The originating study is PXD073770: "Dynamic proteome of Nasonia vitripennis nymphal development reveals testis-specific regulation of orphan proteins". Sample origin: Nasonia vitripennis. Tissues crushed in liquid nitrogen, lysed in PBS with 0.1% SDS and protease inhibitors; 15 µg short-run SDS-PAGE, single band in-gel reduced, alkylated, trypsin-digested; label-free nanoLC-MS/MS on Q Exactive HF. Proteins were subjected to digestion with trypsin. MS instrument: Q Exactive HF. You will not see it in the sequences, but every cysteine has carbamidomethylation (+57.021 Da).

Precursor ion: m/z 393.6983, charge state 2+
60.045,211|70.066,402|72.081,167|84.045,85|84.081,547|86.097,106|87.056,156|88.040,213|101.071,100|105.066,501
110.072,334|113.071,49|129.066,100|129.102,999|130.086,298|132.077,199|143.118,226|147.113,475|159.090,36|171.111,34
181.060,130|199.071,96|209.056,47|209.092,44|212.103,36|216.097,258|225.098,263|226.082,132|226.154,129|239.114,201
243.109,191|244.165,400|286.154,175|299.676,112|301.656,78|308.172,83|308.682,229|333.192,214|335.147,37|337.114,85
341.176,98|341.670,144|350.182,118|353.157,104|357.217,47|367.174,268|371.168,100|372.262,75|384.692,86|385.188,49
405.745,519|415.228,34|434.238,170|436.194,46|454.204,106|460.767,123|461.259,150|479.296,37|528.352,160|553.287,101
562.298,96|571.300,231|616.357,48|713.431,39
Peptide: SHFGNPK (prob. 98%)
Modifications: none; Chemical formula: C35H51N11O10; Calculated mass: 785.3820 Da; Error: +0.0 ppm; Cleavages seen: 5 of 6
Matched peaks: 129.102 [y1-H2O]; 84.081 [imm. K-NH3]; 147.113 [y1]; 70.066 [imm. P]; 244.165 [y2]; 110.072 [imm. H]; 130.086 [y1-NH3]; 225.098 [b2]; 60.045 [a1]; 87.056 [imm. N]; 341.670 [y6-NH3^2+]; 226.154 [y2-H2O]; 350.182 [y6^2+]; 562.298 [y5]; 384.692 [precursor-H2O^2+]; 385.188 [precursor-NH3^2+]; 415.228 [y4]